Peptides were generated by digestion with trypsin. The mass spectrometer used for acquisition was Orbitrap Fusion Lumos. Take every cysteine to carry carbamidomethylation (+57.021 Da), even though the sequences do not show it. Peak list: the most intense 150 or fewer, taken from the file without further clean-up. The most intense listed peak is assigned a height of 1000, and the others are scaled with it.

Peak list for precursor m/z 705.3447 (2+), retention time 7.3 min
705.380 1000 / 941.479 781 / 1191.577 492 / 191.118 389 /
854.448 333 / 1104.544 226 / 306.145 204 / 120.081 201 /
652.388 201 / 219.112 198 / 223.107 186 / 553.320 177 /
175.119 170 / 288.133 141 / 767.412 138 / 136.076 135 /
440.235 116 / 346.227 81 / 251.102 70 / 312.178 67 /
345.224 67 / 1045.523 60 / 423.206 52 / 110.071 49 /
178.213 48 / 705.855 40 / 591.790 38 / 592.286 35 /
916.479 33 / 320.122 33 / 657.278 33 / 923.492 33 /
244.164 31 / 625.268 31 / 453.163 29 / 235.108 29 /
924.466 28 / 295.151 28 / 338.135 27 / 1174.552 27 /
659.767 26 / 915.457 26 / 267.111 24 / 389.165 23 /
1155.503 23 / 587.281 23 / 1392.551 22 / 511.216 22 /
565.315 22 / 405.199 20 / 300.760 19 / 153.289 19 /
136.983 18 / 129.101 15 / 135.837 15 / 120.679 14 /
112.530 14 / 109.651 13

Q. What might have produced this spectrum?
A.
1) AFSYSSDVIQHR: confident

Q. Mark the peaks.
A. 110.07 (imm(H)), 120.08 (imm(F)), 136.08 (imm(Y)), 175.12 (y1), 191.12 (a2), 219.11 (b2), 223.11 (internal SY-28), 235.11 (internal FS), 251.10 (internal SY), 288.13 (b3-18), 295.15 (y2-17), 306.15 (b3), 312.18 (y2), 320.12 (internal SYS-18), 338.14 (internal SYS), 389.17 (internal SSDV), 423.21 (y3-17), 440.24 (y3), 453.16 (internal YSSD), 553.32 (y4), 587.28 (y10-18(2+)), 652.39 (y5), 767.41 (y6), 854.45 (y7), 941.48 (y8), 1104.54 (y9), 1174.55 (y10-17), 1191.58 (y10)

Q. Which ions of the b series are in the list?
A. b2 and b3.

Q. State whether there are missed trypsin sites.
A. Zero.

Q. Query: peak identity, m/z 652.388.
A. Assignment for m/z 652.388: y5, i.e. the last 5 residues (VIQHR), charge 1+.

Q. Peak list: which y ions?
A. y1, y2, y3, y4, y5, y6, y7, y8, y9 and y10.